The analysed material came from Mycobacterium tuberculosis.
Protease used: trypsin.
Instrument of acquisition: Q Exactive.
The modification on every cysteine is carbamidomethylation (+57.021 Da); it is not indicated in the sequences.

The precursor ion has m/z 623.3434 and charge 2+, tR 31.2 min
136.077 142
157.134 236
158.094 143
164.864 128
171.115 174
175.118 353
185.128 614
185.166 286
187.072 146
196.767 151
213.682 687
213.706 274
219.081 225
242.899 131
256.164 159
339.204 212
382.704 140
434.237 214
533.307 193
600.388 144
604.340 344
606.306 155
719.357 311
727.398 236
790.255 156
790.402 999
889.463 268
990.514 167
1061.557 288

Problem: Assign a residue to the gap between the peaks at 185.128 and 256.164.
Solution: The spacing comes out at 71.036. That corresponds to alanine (A), residue mass 71.037.

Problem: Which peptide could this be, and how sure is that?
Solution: LAATVADAVSTAR
ID confidence: high

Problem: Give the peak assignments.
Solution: 157.134 [a2], 158.094 [y1-NH3], 175.118 [y1], 185.128 [b2], 187.072 [int. AD], 256.164 [b3], 339.204 [b4-H2O], 434.237 [y4], 533.307 [y5], 604.340 [y6], 719.357 [y7], 790.402 [y8], 889.463 [y9], 990.514 [y10], 1061.557 [y11]

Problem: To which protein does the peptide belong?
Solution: Phosphoglucosamine mutase (glmM, P9WN41), residues 436 to 448.

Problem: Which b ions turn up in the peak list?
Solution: b2 and b3.

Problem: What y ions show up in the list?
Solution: y1, y4, y5, y6, y7, y8, y9, y10 and y11.

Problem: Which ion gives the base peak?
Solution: Ion y8 is the peak at m/z 790.402: the last 8 residues (ADAVSTAR), charge 1+.